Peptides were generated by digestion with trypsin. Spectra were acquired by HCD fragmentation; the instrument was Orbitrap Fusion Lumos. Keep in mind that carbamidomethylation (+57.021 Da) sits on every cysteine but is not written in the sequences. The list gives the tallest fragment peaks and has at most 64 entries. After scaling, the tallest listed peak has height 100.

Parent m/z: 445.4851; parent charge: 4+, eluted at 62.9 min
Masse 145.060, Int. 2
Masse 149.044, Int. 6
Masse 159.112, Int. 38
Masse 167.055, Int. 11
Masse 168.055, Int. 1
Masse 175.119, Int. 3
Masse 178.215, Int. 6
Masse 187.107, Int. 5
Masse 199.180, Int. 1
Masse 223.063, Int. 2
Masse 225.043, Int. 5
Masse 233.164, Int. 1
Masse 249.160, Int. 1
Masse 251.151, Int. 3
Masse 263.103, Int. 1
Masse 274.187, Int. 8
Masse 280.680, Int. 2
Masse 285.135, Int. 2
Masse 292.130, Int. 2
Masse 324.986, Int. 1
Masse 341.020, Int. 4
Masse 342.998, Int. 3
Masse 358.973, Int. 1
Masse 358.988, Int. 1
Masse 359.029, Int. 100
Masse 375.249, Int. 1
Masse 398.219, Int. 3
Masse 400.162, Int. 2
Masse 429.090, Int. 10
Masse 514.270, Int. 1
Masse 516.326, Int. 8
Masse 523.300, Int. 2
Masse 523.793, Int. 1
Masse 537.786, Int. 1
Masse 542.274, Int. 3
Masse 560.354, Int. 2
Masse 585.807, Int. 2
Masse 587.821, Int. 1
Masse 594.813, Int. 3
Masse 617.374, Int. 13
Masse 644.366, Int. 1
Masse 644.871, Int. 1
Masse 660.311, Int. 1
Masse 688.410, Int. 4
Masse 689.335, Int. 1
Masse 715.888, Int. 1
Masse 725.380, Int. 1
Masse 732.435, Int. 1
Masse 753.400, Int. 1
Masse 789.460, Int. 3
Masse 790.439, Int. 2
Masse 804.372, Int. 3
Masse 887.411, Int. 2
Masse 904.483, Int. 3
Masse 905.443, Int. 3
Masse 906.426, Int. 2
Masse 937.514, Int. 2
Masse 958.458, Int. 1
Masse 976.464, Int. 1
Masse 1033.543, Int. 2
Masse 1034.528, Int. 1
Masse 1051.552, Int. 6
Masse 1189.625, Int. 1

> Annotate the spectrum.
159.112: a2, 175.119: y1, 187.107: b2, 274.187: y2, 292.130: int SGF, 398.219: int FLH, 400.162: int HFD, 516.326: y3, 585.807: y9-H2O^2+, 594.813: y9^2+, 617.374: y4, 688.410: y5, 715.888: y11-H2O^2+, 753.400: y12^2+, 789.460: y6, 904.483: y7, 1033.543: y8-H2O, 1034.528: y8-NH3, 1051.552: y8

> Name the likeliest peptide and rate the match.
- SVSGFLHFDTATK(gg)VR - 99%

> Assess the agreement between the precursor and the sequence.
The calculated value is m/z 445.4851, and the resulting error is +0.1 ppm.

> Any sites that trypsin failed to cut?
Missed sites: 0.

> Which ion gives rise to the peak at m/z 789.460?
The peak at m/z 789.460 belongs to y6, i.e. the last 6 residues (TATKVR), charge 1+.